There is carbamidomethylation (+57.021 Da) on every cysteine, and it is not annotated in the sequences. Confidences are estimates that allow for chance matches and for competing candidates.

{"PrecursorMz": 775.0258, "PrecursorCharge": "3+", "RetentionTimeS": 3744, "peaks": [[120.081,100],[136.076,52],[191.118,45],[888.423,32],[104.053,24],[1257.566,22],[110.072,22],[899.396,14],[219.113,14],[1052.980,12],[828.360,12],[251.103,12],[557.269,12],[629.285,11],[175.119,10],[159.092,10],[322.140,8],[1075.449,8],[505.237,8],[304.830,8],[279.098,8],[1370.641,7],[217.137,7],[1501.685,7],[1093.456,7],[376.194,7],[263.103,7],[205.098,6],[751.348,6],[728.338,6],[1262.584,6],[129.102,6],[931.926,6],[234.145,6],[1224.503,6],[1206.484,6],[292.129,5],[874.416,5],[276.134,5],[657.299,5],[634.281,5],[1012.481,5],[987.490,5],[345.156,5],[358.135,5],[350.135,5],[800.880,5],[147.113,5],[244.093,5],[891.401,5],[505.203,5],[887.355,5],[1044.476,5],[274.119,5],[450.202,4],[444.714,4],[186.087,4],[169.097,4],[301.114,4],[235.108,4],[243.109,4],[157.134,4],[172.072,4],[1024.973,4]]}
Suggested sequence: AFGGGADFVMLGGMLAGHEESGGR, probability 99%
Modified residues: none
Formula: C99H151N29O32S2
Theoretical neutral mass: 2322.0521 Da
Precursor mass error: +1.5 ppm
Share of listed intensity explained: 60%
Backbone bonds with an ion: 15 of 23
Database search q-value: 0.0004
Taxon: Escherichia coli
What each peak is: 104.053 -> immonium M | 110.072 -> immonium H | 120.081 -> immonium F | 172.072 -> internal GGG | 175.119 -> y1 | 186.087 -> internal GGA | 191.118 -> a2 | 205.098 -> internal FG | 219.113 -> b2 | 235.108 -> internal DF-CO | 243.109 -> internal GGGA | 244.093 -> internal GAD | 263.103 -> internal DF | 276.134 -> b3 | 301.114 -> internal GGAD | 376.194 -> y4 | 450.202 -> y9++ | 505.237 -> y5 | 629.285 -> y13++ | 634.281 -> y6 | 751.348 -> y15++ | 800.880 -> y16++ | 828.360 -> y8 | 874.416 -> y17++ | 899.396 -> y9 | 931.926 -> y18++ | 1012.481 -> y10 | 1044.476 -> y22-NH3++ | 1052.980 -> y22++ | 1257.566 -> y13 | 1370.641 -> y14 | 1501.685 -> y15

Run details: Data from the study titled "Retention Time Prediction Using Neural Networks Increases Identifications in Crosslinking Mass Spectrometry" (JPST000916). The biological material was derived from Escherichia coli. Sample conditions: strain: K-12 BW25113; material: cell lysate (soluble high molecular weight proteome); treatment: crosslinked with disuccinimidyl suberate; extract: SEC fractions pooled, SCX and hSAX fractionation; fraction: SCX 18, hSAX 10. enzyme=trypsin. Instrument = Q Exactive.